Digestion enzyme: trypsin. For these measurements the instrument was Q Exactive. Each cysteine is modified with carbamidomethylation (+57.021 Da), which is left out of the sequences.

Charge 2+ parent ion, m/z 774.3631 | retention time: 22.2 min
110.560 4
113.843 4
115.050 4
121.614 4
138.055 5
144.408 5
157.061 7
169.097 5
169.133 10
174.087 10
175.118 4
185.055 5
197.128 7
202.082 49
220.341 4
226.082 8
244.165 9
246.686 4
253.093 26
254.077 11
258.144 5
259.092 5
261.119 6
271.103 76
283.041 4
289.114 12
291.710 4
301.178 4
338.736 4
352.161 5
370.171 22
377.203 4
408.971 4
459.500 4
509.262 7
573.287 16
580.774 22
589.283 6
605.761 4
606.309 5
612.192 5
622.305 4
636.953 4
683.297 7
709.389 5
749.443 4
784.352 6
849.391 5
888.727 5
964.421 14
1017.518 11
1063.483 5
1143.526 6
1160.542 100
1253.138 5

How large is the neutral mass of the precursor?
1546.712 Da, calculated as (m/z − 1.00728) × 2.

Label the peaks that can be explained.
377.203 -> y3 +TEK; 606.309 -> y5 +QT; 849.391 -> y7 +EN; 964.421 -> y8 +D; 1063.483 -> y9 +V; 1160.542 -> y10 +P; 580.774 -> y10++; 202.082 -> b2 +NS; 289.114 -> b3 +S; 258.144 -> y2-H2O; 589.283 -> y5-NH3; 185.055 -> b2-NH3; 271.103 -> b3-H2O; 370.171 -> b4-H2O; 174.087 -> a2; 261.119 -> a3; 169.133 -> VP-CO internal; 197.128 -> VP internal; 683.297 -> PVDENQ internal

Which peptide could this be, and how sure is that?
NSSVPVDENQTTEK (0.99)

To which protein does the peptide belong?
Solute carrier family 4 member 1 adaptor protein (slc4a1ap, A0A671XXQ1), residues 99 to 112.

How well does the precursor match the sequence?
The calculated m/z comes out at 774.3628, for an error of +0.4 ppm.